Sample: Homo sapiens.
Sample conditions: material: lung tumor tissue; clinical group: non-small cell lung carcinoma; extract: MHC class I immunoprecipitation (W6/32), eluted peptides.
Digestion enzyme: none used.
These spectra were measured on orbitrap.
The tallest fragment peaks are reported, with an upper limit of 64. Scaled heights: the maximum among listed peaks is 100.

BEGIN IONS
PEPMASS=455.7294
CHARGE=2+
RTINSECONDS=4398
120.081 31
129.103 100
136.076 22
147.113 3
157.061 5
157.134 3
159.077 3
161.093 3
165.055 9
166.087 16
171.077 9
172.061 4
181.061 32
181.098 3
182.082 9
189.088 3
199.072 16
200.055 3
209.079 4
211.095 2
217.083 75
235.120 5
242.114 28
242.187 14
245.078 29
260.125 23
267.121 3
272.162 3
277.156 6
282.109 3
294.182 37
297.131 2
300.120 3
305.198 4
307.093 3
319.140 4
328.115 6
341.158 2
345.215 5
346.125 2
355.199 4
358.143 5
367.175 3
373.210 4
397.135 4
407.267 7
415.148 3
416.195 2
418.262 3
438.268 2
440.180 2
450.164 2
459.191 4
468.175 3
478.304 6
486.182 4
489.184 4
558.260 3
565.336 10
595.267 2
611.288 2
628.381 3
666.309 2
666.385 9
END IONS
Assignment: DETSALKF
Reliability: 0.99
Chemical formula: C40H63N9O15
Precursor mass error: -0.1 ppm
Bonds covered: 6 of 7
Protein match: Integrin alpha-4 (ITGA4, P13612)
Taxon: Homo sapiens
Peak assignments: a2 = 217.08, y2 = 294.18, immonium F = 120.08, b2 = 245.08, internal-TSA-H2O = 242.11, internal-TSA = 260.13, y1 = 166.09, y5 = 565.34, y6 = 666.39, y3 = 407.27, b3-H2O = 328.12, y4 = 478.30, y2-NH3 = 277.16, b5-H2O = 486.18, internal-TSAL = 373.21, internal-SAL = 272.16, b4-H2O = 415.15, b3 = 346.13